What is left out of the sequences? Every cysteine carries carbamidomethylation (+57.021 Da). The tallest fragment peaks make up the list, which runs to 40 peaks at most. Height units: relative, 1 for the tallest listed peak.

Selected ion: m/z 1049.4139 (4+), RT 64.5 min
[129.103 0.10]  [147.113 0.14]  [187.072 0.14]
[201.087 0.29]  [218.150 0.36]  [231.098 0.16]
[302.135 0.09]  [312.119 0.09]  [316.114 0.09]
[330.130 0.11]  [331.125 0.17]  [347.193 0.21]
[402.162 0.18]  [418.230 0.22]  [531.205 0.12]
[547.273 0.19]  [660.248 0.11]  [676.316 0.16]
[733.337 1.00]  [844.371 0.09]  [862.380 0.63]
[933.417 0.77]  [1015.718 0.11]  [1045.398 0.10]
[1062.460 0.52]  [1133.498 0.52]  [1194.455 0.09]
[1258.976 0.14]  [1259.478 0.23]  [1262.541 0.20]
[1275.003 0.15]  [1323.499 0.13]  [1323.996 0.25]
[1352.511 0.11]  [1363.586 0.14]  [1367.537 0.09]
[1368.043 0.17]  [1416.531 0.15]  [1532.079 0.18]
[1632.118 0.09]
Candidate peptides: {"SDQAEEGGSEKEGSS(+79.97)EKEEGEQEEGETEAEAEGEEAEAK": 0.35, "SDQAEEGGSEKEGS(+79.97)SEKEEGEQEEGETEAEAEGEEAEAK": 0.35, "SDQAEEGGS(+79.97)EKEGSSEKEEGEQEEGETEAEAEGEEAEAK": 0.30}
Neutral mass: 4193.626 Da
Peak assignments for the leading candidate:
[129.103 0.10] [y1-H2O]  [147.113 0.14] [y1]  [187.072 0.14] [internal-EG]
[201.087 0.29] [internal-AE]  [218.150 0.36] [y2]  [231.098 0.16] [internal-ET]
[302.135 0.09] [internal-TEA]  [312.119 0.09] [internal-AEE-H2O]  [316.114 0.09] [internal-EEG]
[330.130 0.11] [internal-AEE]  [331.125 0.17] [b3]  [347.193 0.21] [y3]
[402.162 0.18] [b4]  [418.230 0.22] [y4]  [531.205 0.12] [b5]
[547.273 0.19] [y5]  [660.248 0.11] [b6]  [676.316 0.16] [y6]
[733.337 1.00] [y7]  [844.371 0.09] [y8-H2O]  [862.380 0.63] [y8]
[933.417 0.77] [y9]  [1015.718 0.11] [?]  [1045.398 0.10] [?]
[1062.460 0.52] [y10]  [1133.498 0.52] [y11]  [1194.455 0.09] [b22^2]
[1258.976 0.14] [b23^2]  [1259.478 0.23] [b23^2+i]  [1262.541 0.20] [y12]
[1275.003 0.15] [?]  [1323.499 0.13] [b24^2]  [1323.996 0.25] [b24^2+i]
[1352.511 0.11] [?]  [1363.586 0.14] [y13]  [1367.537 0.09] [b26-H3PO4^2]
[1368.043 0.17] [b26-H3PO4^2+i]  [1416.531 0.15] [b26^2]  [1532.079 0.18] [?]
[1632.118 0.09] [?]

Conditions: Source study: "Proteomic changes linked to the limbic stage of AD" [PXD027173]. This sample is of Homo sapiens origin. Experimental condition: material: brain tissue, hippocampal formation; clinical group: Alzheimer's disease (Braak stage III-IV); extract: Fe(III)-IMAC phosphopeptide enrichment. Proteins were proteolysed with trypsin. Setup: Q Exactive HF, HCD.